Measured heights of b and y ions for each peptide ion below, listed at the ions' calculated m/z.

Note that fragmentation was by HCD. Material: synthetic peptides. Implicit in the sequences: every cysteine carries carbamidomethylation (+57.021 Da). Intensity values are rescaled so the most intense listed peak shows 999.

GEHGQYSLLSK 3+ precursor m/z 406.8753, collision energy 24
147.1128 234 y1
174.1181 58 y3^2+
187.0713 53 b2
230.6601 88 y4^2+
234.1448 664 y2
274.1761 70 y5^2+
324.1302 44 b3
336.6404 75 b6^2+
347.2289 999 y3
355.7078 50 y6^2+
380.1565 155 b7^2+
381.1517 41 b4
460.3130 787 y4
509.2103 360 b5
547.3450 809 y5
672.2736 178 b6
710.4083 156 y6
759.3057 160 b7
872.3897 66 b8

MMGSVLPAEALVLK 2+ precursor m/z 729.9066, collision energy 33
147.1128 50 y1
260.1969 72 y2
263.0883 318 b2
320.1097 185 b3
359.2653 84 y3
407.1417 127 b4
420.7631 85 y8^2+
472.3493 72 y4
477.3051 20 y9^2+
506.2101 67 b5
543.3865 90 y5
619.2942 22 b6
664.3864 2 y13^2+
672.4291 39 y6
743.4662 40 y7
840.5189 999 y8
916.4267 2 b9
953.6030 362 y9
987.4638 6 b10
1052.6714 99 y10
1100.5479 2 b11
1139.7035 46 y11
1196.7249 282 y12
1199.6163 2 b12
1327.7654 26 y13

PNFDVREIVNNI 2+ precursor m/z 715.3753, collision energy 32
132.1019 83 y1
212.1030 999 b2
246.1448 316 y2
359.1714 175 b3
360.1878 153 y3
429.7089 374 b7^2+
459.2562 37 y4
474.1983 299 b4
486.2509 419 b8^2+
535.7851 283 b9^2+
536.2933 114 y9^2+
573.2667 55 b5
592.8066 395 b10^2+
649.8280 222 b11^2+
729.3679 108 b6
857.4839 156 y7
858.4105 295 b7
956.5524 452 y8
971.4945 553 b8
1070.5629 662 b9
1071.5793 523 y9
1184.6058 515 b10
1218.6477 380 y10
1298.6488 125 b11
1332.6907 284 y11

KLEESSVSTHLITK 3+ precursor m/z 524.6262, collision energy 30
147.1128 999 y1
242.1863 176 b2
248.1605 609 y2
250.6394 11 b4^2+
306.1974 329 y5^2+
337.6714 14 b6^2+
356.7213 233 y6^2+
361.2445 297 y3
371.2289 79 b3
400.2372 482 y7^2+
430.7216 56 b8^2+
449.7715 109 y8^2+
474.3286 421 y4
493.2875 89 y9^2+
500.2715 78 b4
536.8035 230 y10^2+
549.7749 583 b10^2+
587.3035 114 b5
601.3248 174 y11^2+
606.3170 544 b11^2+
611.3875 441 y5
662.8590 210 b12^2+
665.8461 407 y12^2+
674.3356 595 b6
712.4352 315 y6
713.3828 123 b13^2+
722.3881 433 y13^2+
773.4039 190 b7
799.4672 918 y7
860.4360 52 b8
898.5356 139 y8
961.4836 123 b9
985.5677 110 y9
1072.5997 165 y10
1098.5426 27 b10
1201.6423 84 y11
1330.6849 13 y12

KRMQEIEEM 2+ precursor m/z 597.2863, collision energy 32
150.0583 692 y1
279.1009 69 y2
285.2033 61 b2
337.1761 177 b5^2+
393.7182 234 b6^2+
408.1435 40 y3
458.2395 336 b7^2+
522.7607 389 b8^2+
544.3024 136 b4
673.3450 941 b5
786.4291 504 b6
915.4717 999 b7
1044.5143 344 b8

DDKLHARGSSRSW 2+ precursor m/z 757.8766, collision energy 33
359.1561 16 b3
472.2402 31 b4
578.8021 23 y10^2+
609.2991 23 b5
612.3156 95 b11^2+
642.8496 999 y11^2+
655.8316 55 b12^2+
679.3158 26 y6
680.3362 15 b6
700.3631 367 y12^2+